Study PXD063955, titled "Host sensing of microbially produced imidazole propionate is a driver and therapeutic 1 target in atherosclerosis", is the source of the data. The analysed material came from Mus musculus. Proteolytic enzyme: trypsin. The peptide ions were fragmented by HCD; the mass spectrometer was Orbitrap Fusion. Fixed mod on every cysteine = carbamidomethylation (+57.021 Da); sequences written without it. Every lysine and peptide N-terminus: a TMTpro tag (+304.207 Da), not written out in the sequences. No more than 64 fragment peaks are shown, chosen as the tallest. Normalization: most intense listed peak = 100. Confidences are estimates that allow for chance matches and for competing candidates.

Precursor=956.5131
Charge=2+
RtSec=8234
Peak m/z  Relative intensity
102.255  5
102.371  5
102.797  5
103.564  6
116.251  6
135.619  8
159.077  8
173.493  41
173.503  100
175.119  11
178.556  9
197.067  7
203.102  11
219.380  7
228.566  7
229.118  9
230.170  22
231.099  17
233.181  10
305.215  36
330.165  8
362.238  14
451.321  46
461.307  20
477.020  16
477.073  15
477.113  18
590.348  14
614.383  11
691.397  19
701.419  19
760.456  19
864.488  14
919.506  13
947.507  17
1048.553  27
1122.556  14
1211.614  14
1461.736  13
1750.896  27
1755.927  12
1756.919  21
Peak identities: 305.215: tag ion, 330.165: internal VET, 362.238: b1, 451.321: y1, 461.307: b2, 590.348: b3, 614.383: y2, 691.397: b4, 701.419: y3, 864.488: y4, 919.506: b6, 947.507: parent-H2O^2+, 1048.553: b7, 1122.556: y6, 1211.614: b8
Matches: {"GVETVEEYSYK": "confident, 99%"}
Formula: C74[13C]14H136N14[15N]4O28
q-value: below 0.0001
Observed mass: 1911.012 Da